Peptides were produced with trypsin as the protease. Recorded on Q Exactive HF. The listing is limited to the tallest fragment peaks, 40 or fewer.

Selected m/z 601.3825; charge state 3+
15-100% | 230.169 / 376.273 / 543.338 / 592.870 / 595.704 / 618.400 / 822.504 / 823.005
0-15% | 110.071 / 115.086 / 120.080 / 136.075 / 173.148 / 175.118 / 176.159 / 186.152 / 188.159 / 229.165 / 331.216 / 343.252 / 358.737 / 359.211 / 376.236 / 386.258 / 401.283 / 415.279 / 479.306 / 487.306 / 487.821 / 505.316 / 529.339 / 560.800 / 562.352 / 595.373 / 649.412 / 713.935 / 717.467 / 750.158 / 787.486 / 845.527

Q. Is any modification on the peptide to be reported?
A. Yes, namely a TMT 6/10/11-plex tag on the N-terminus, a TMT 6/10/11-plex tag on K2 and a TMT 6/10/11-plex tag on K9.

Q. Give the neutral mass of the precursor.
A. M = (m/z − 1.00728) × 3 = 1801.126 Da.

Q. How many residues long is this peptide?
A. 9 residues.

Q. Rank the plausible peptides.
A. [TMT6plex]-EK[TMT6plex]LQQVLEK[TMT6plex]
Estimated probability: 0.99
Runners-up: n/a

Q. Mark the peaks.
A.
- 230.17: whole tag
- 331.22: a1
- 358.74: b2²⁺
- 359.21: b1
- 376.27: y1
- 415.28: b3²⁺
- 479.31: b4²⁺
- 487.31: y2-H2O
- 505.32: y2
- 543.34: b5²⁺
- 592.87: b6²⁺
- 595.37: precursor-H2O³⁺
- 595.70: precursor-NH3³⁺
- 618.40: y3
- 649.41: b7²⁺
- 713.94: b8²⁺
- 717.47: y4
- 845.53: y5

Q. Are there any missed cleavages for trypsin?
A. n = 1; after K2.